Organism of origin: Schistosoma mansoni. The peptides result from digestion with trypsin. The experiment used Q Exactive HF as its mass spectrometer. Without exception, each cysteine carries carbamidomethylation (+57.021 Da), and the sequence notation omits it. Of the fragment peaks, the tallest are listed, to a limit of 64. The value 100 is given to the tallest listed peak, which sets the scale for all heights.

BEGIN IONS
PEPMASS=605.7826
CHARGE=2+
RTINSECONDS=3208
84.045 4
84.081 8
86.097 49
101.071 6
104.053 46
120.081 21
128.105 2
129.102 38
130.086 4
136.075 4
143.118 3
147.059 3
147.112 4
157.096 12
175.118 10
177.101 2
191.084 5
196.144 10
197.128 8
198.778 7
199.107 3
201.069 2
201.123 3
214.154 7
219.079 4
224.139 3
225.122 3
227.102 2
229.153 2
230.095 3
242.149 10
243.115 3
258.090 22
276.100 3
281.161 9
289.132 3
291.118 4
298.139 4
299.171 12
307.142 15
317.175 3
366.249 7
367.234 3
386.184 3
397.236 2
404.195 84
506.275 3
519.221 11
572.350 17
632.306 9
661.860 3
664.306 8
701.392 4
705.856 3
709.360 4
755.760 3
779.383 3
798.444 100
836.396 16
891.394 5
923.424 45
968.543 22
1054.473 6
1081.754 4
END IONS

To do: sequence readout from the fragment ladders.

The uncharged mass of the precursor at m/z 605.7826 (2+) is 1209.551 Da.

y-ion series, C-terminus onward, starting at 19.018 (water plus a proton):
y1 147.112: +128.094 = K
y2 307.142: +160.030 = C(+57.02)
y3 404.195: +97.053 = P
y4 519.221: +115.026 = D
y5 632.306: +113.085 = L/I
y7 836.396: +204.090 = possibly F + G
y8 923.424: +87.028 = S
y9 1054.473: +131.049 = M
From the last y ion to the intact peptide (MH+): 156.08 = possibly R, or G + V

Together the steps give [156.08]MS[204.090]LDPCK, with each open stretch written as its mass. L = Leu or Ile.

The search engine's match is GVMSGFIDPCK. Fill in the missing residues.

GV weighs 156.090, for the gap of 156.08.
GF weighs 204.090, for the gap of 204.090.
The whole peptide comes to 1209.552 Da, against 1209.551 measured.

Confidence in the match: confident
Explained peaks: 147.112 -> y1, 307.142 -> y2, 404.195 -> y3, 519.221 -> y4, 632.306 -> y5, 836.396 -> y7, 923.424 -> y8, 1054.473 -> y9, 157.096 -> b2, 130.086 -> y1-NH3, 289.132 -> y2-H2O, 386.184 -> y3-H2O, 129.102 -> a2, 191.084 -> internal MS-CO, 201.069 -> internal MS-H2O, 219.079 -> internal MS, 230.095 -> internal PC-CO, 258.090 -> internal PC, 276.100 -> internal MSG, 84.081 -> imm K-NH3, 86.097 -> imm L/I, 104.053 -> imm M, 120.081 -> imm F
Further peaks fit a co-eluting peptide: QLGLPEAIVNR (2+), giving 175.118 -> y1, 242.149 -> b2, 299.171 -> b3, 572.350 -> y5, 701.392 -> y6, 798.444 -> y7, 968.543 -> y9